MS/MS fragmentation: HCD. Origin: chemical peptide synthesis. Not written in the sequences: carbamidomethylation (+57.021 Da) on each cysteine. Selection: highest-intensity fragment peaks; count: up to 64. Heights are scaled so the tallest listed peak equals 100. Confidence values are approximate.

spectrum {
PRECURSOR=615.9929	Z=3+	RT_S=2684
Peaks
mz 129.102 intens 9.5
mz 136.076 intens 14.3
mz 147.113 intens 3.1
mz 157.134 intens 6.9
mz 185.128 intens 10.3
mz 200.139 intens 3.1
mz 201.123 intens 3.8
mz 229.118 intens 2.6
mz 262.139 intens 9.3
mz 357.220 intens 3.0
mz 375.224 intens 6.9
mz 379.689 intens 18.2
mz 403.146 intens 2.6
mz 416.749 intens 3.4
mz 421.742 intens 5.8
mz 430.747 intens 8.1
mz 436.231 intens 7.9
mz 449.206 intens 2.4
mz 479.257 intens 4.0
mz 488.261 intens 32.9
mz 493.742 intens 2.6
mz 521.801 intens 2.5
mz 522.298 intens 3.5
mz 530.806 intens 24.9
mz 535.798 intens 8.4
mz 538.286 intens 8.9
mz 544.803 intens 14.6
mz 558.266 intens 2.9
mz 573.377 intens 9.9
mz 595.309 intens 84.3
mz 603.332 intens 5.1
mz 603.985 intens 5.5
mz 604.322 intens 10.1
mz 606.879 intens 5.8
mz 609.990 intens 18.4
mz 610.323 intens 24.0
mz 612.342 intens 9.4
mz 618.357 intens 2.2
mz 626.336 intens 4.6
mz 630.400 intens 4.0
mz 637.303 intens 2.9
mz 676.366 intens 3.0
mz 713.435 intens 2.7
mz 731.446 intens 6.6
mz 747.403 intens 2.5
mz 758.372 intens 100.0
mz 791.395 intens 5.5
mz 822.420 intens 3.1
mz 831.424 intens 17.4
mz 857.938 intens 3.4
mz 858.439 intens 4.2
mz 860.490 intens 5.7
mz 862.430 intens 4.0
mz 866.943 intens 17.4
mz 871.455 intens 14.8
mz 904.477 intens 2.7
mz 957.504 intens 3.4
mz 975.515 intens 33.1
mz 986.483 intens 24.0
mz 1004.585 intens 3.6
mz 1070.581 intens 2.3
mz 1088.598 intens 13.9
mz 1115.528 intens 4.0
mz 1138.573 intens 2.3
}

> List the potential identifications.
IAKFLGTEDLYGYIDK, probability 99%

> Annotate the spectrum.
129.102	y1-H2O
136.076	imm(Y)
147.113	y1
157.134	a2
185.128	b2
200.139	AK internal
201.123	DL-CO internal
229.118	DL internal
262.139	y2
357.220	b7-H2O++
375.224	y3
379.689	y6++
403.146	GTED internal
421.742	b8-H2O++
430.747	b8++
436.231	y7++
449.206	DLYG internal
479.257	b9-H2O++
488.261	b9++
493.742	y8++
535.798	b10-H2O++
538.286	y4
544.803	b10++
558.266	y9++
573.377	b5
595.309	y5
609.990	precursor-H2O+++
610.323	precursor-NH3+++
626.336	b11++
630.400	b6
637.303	y11++
713.435	b7-H2O
731.446	b7
758.372	y6
822.420	y14-H2O++
831.424	y14++
857.938	y15-H2O++
858.439	y15-H2O++ iso1
860.490	b8
866.943	y15++
871.455	y7
957.504	b9-H2O
975.515	b9
986.483	y8
1070.581	b10-H2O
1088.598	b10
1115.528	y9

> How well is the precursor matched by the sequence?
Against the calculated m/z of 615.9926, the error is +0.5 ppm.

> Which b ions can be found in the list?
b2, b5, b6, b7, b8, b9, b10 and b11.